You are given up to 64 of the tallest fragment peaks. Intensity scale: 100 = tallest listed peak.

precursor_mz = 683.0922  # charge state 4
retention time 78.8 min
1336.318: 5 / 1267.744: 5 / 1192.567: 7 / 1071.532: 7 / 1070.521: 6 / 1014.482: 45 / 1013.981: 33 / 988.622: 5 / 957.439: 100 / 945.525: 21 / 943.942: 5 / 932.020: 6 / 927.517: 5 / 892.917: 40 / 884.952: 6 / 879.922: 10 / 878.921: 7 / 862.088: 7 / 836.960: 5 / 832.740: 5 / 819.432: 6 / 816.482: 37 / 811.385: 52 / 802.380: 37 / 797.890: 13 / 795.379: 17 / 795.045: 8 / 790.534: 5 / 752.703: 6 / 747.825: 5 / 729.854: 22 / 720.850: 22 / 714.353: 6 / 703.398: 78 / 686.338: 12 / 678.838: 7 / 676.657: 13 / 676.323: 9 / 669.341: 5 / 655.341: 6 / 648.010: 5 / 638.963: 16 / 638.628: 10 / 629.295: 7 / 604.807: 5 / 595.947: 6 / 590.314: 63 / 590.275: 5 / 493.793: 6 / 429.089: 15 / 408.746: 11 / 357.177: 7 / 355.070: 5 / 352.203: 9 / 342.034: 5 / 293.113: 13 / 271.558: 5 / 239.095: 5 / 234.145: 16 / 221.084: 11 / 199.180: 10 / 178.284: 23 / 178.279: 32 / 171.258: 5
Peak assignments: 234.145 y2 +SK, 590.314 y5 +NEL, 703.398 y6 +L, 352.203 y6(2+), 816.482 y7 +L, 408.746 y7(2+), 945.525 y8 +E, 604.807 b11(2+), 686.338 b12(2+) +Y, 729.854 b13(2+) +S, 811.385 b14(2+) +Y, 892.917 b15(2+) +Y, 957.439 b16(2+) +E, 638.628 b16(3+), 1013.981 b17(2+) +L, 676.323 b17(3+), 1070.521 b18(2+) +L, 795.045 b20(3+) +NE, 832.740 b21(3+) +L, 927.517 y8-H2O, 720.850 b13-H2O(2+), 802.380 b14-H2O(2+), 199.180 a2, 678.838 precursor-NH3(4+), 293.113 int. YE, 357.177 int. LNE, 638.963 b16(3+) isotope, 676.657 b17(3+) isotope, 795.379 b20(3+) isotope, 1014.482 b17(2+) isotope
Top hit: IISGHDLSTHFYSYYELLNELSK (high, 90%)
Modifications: none
Molecular formula: C126H185N29O39
Theoretical neutral mass: 2728.3384 Da
Explained intensity: 74%
Backbone bonds with an ion: 10 of 22
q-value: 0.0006
Organism: Bacillus subtilis
Residues the ladder does not order: I1-F11, N19-E20, S22-K23

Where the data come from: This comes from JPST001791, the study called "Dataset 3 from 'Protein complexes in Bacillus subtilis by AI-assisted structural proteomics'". Source organism: Bacillus subtilis subsp. subtilis str. 168. Conditions of this sample: strain: 168; material: cells, soluble proteome; treatment: in-cell crosslinking with DSSO; extract: crosslinked peptides enriched by cation exchange and size exclusion chromatography. Proteolytic enzyme: trypsin. Instrument for these spectra: Orbitrap Fusion Lumos.